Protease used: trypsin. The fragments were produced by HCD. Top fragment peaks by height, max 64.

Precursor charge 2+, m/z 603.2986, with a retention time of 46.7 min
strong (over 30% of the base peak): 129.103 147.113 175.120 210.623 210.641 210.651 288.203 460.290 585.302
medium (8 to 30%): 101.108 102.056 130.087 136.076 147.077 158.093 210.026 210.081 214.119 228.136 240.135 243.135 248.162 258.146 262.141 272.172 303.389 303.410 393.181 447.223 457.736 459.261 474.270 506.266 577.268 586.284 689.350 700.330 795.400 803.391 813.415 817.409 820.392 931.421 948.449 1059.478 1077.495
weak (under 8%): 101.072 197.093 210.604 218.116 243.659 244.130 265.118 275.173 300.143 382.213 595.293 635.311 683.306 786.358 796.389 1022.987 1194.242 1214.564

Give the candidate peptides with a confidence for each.
KEQNAELMDK
Match confidence: confident
Competing matches: none in contention

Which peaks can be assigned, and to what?
mz,ion
101.072,imm Q
101.108,a1
102.056,imm E
129.103,y1-H2O
130.087,y1-NH3
147.113,y1
240.135,b2-H2O
244.130,y2-H2O
258.146,b2
262.141,y2
393.181,y3
506.266,y4
635.311,y5
683.306,b6-NH3
700.330,b6
795.400,b7-H2O
796.389,b7-NH3
813.415,b7
820.392,y7
931.421,y8-NH3
948.449,y8
1059.478,b9
1077.495,y9